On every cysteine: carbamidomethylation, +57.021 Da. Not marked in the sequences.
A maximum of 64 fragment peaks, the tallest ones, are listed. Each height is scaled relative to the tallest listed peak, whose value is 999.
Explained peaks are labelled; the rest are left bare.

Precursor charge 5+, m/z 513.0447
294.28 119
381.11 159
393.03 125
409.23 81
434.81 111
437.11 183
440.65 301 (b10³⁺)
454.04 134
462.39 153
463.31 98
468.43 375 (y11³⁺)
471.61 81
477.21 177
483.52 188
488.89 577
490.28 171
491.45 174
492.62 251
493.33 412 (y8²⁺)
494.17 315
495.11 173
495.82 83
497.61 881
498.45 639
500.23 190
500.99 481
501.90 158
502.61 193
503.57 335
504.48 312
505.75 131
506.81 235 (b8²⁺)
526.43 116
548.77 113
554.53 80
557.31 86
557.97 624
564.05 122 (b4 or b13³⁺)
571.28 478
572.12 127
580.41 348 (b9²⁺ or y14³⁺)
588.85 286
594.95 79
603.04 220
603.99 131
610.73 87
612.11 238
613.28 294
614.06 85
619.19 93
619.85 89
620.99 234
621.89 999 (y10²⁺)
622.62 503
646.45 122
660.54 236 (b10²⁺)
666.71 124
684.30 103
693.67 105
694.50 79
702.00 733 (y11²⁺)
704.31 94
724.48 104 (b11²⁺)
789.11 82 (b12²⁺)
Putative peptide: HHCEPYTSFCQEIYSHTK[+6.0201]PK[+6.0201]
Assignment confidence: 55%
Observed mass: 2560.187 Da

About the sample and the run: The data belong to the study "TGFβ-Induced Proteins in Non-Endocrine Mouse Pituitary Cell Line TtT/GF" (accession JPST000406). This one is from Mus musculus. Conditions of this sample: strain: TtT/GF; material: cultured cells; silac mix: vehicle (light) and TGFβ (heavy); fraction: fraction 16. The digestion used trypsin. Spectra from LTQ Orbitrap. MS2 resolution: low (0.5 m/z tolerance).